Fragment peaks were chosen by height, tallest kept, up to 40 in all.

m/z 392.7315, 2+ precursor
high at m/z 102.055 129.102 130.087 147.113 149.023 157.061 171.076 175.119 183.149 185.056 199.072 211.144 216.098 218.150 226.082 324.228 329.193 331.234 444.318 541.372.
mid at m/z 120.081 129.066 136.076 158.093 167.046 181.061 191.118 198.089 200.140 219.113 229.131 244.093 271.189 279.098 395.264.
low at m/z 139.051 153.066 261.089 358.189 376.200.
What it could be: {"NEPLIAK": 0.99}
Mass error: -0.8 ppm
Explained intensity: 51%
Cleavages seen: 5 of 6
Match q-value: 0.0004
Source protein: Polyribonucleotide nucleotidyltransferase (pnp, Q0KCT4)
Organism: Cupriavidus necator
Measured neutral mass: 783.448 Da
Ion assignments: 102.055 [E immonium], 129.102 [y1-H2O], 130.087 [y1-NH3], 147.113 [y1], 200.140 [y2-H2O], 216.098 [a2], 218.150 [y2], 226.082 [b2-H2O], 244.093 [b2], 271.189 [y5 2+], 324.228 [int. PLI], 331.234 [y3], 395.264 [int. PLIA], 444.318 [y4], 541.372 [y5]

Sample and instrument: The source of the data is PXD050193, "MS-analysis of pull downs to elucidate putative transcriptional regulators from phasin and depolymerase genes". Organism: Cupriavidus necator H16. Biotinylated promoter DNA on streptavidin magnetic beads pulled down proteins from French-press lysates. Eluates were separated by SDS-PAGE, then in-gel reduced, alkylated and trypsin-digested, and desalted on C18 StageTips. Analysis used a 50 cm C18 nanoLC column on a Q Exactive HF, DDA top10 HCD. Sample conditions: strain: Re2058/pCB113 (derived from H16); material: promoter pull-down eluate from crude protein extract; medium: mineral salts medium with canola oil and urea; treatment: promoter DNA pull-down. Digested with trypsin. The peptides were measured on Q Exactive HF. The software merged each recognised isotope cluster into one peak at charge 1.